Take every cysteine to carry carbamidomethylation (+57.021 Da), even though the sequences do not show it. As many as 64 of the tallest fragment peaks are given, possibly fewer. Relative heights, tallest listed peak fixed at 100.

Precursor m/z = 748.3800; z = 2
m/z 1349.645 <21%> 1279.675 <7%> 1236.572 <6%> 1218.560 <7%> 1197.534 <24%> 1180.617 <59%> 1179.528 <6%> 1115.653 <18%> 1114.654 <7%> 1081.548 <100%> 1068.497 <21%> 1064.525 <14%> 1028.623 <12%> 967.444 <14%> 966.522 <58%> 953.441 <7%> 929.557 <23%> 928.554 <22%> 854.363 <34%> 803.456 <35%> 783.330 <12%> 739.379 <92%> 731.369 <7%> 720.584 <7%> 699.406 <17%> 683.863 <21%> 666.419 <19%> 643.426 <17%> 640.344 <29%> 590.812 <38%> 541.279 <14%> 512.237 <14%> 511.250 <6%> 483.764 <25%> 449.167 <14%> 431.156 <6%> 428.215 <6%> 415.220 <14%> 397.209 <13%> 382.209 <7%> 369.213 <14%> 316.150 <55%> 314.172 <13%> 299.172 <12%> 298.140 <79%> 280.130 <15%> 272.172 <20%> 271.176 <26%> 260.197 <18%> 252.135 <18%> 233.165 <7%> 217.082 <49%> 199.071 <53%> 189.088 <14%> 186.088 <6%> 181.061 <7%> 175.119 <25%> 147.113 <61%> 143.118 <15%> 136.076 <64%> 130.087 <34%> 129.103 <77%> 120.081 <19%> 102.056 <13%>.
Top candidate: ESVVDYCNRLLK
Chance of being right: 99%
Other candidates: none
Monoisotopic mass: 1494.7501 Da
Mass error: -3.1 ppm
Intensity explained: 70%
Bond coverage: 9 of 11
From protein: Translocation protein SEC62 (SEC62, Q99442)
Organism: Homo sapiens
Measured neutral mass: 1494.745 Da
Annotation: y8 at 1081.548 | precursor-H2O²⁺ at 739.379 | b3-H2O at 298.140 | y1-H2O at 129.103 | imm. Y at 136.076 | y1 at 147.113 | y9 at 1180.617 | y7 at 966.522 | b3 at 316.150 | b2-H2O at 199.071 | b2 at 217.082 | y9²⁺ at 590.812 | y6 at 803.456 | y1-NH3 at 130.087 | y10²⁺ at 640.344 | y7²⁺ at 483.764 | y11²⁺ at 683.863 | b11 at 1349.645 | y2 at 260.197 | y5 at 643.426 | b4 at 415.220 | y8-NH3 at 1064.525 | y8²⁺ at 541.279 | b5-H2O at 512.237 | a2 at 189.088 | int. VVD at 314.172 | b4-H2O at 397.209 | a1 at 102.056 | y10 at 1279.675 | b10-H2O at 1218.560 | b10 at 1236.572

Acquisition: Taxonomy: Homo sapiens. The proteins underwent trypsin digestion. Frag. method: HCD.